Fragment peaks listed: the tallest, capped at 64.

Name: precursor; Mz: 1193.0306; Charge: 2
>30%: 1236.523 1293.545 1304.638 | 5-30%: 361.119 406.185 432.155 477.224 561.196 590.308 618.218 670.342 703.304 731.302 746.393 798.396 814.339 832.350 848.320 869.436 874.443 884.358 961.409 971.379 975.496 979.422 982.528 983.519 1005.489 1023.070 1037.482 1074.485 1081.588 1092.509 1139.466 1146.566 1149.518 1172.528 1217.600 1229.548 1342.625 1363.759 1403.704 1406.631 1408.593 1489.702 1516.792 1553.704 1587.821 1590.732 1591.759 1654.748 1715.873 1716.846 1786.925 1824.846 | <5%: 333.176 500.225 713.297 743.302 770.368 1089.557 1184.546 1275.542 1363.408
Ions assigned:
333.18: y3+ +GEK
884.36: y8+
971.38: y9+ +S
1139.47: y11+ +PA
1236.52: y12+ +P
1293.55: y13+ +G
1406.63: y14+ +I
1553.70: y15+ +F
1654.75: y16+ +T
1824.85: y18+ +GL
361.12: b3+ +AC(+57.02)E
432.16: b4+ +A
561.20: b5+ +E
618.22: b6+ +G
731.30: b7+ +L
832.35: b8+ +T
979.42: b9+ +F
1092.51: b10+ +I
1149.52: b11+ +G
1172.53: y12-CH4SO+
1229.55: y13-CH4SO+
1275.54: y13-H2O+
1342.63: y14-CH4SO+
1489.70: y15-CH4SO+
713.30: b7-H2O+
814.34: b8-H2O+
961.41: b9-H2O+
1074.49: b10-H2O+
703.30: a7+
ID: AC(+57.02)EAEGLTFIGPPASAMDSM(+15.99)GEK
Est. probability: 0.85
Molecular formula: C99H157N25O37S3 | Calculated monoisotopic mass: 2384.0334 Da | Error: +5.5 ppm | Cleavages seen: 13 of 22 | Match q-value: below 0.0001 | Species: Myxococcus xanthus | Neutral mass: 2384.047 Da

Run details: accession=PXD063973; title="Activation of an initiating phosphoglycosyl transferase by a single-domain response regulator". Organism(s): Myxococcus xanthus DK 1622. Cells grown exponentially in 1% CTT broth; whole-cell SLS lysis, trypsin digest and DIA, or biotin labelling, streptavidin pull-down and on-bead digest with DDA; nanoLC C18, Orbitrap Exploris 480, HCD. The protease here was trypsin. Data were collected with HCD fragmentation on Orbitrap Exploris 480.